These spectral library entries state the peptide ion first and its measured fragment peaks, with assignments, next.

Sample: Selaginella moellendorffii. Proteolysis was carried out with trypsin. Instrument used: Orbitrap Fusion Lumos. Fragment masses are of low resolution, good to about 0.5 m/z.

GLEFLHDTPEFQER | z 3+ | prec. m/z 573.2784
403.43 <541> (y(6)^2)
457.42 <274> (b(8)^2)
510.89 <77>
516.62 <127>
524.22 <138>
531.05 <82>
542.35 <147>
549.01 <87>
552.78 <184>
553.56 <97>
555.23 <165>
556.26 <130>
558.05 <91>
558.98 <310>
560.33 <122> (b(5))
561.63 <456> (b(10)-18^2)
562.47 <77>
564.26 <373>
565.09 <369>
579.49 <102> (y(4))
593.53 <79>
636.56 <95> (y(10)^2)
644.11 <138> (b(11)^2)
664.54 <109>
708.54 <158> (y(5))
709.90 <322> (y(11)^2)
710.63 <272>
735.58 <99>
736.65 <107>
746.60 <87>
752.70 <82>
765.79 <225>
766.60 <126>
774.76 <1000> (y(12)^2)
775.54 <218>
776.22 <80>
805.60 <225> (y(6))
806.59 <134> (y(6) M+1)
913.68 <273> (b(8))
914.73 <193> (b(8) M+1)
Assignment confidence: confident, 99%